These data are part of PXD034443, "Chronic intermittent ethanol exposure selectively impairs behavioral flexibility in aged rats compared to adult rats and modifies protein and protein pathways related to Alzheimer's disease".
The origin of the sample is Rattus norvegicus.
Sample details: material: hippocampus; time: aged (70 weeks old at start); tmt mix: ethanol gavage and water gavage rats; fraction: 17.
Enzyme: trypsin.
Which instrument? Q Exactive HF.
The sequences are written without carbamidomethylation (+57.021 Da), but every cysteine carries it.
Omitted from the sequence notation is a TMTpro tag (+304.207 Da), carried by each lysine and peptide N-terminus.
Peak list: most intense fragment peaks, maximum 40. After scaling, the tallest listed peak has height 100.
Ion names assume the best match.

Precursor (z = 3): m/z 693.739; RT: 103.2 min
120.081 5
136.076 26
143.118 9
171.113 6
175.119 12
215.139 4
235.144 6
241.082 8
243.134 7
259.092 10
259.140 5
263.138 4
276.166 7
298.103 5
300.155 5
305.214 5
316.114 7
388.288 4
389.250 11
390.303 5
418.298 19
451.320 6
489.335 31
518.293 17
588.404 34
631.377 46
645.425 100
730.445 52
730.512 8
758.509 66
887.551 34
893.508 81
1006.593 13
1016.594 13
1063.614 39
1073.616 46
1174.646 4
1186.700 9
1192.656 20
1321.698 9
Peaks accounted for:
- 175.119: y1
- 276.166: y2
- 389.250: y3
- 518.293: y4
- 631.377: y5
- 730.445: y6
- 893.508: y7
- 1006.593: y8
- 1063.614: y9
- 1192.656: y10
- 1321.698: y11
- 418.298: b1
- 489.335: b2
- 588.404: b3
- 645.425: b4
- 758.509: b5
- 887.551: b6
- 1016.594: b7
- 1073.616: b8
- 1186.700: b9
- 259.140: y2-NH3
- 1174.646: y10-H2O
- 390.303: a1
- 730.512: a5
- 143.118: int(AV-CO)
- 171.113: int(AV)
- 215.139: int(LT)
- 235.144: int(YV-CO)
- 241.082: int(EE-H2O)
- 243.134: int(LE)
- 259.092: int(EE)
- 263.138: int(YV)
- 298.103: int(EEG-H2O)
- 300.155: int(GLE)
- 316.114: int(EEG)
- 136.076: immonium Y
- 305.214: cleaved tag
Call: IAVGLEEGLYVIELTR (99%)
Elemental formula: C89[13C]7H160N20[15N]2O28; Calculated monoisotopic mass: 2078.1948 Da; Backbone bonds with an ion: 15 of 15; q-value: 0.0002; Organism: Rattus norvegicus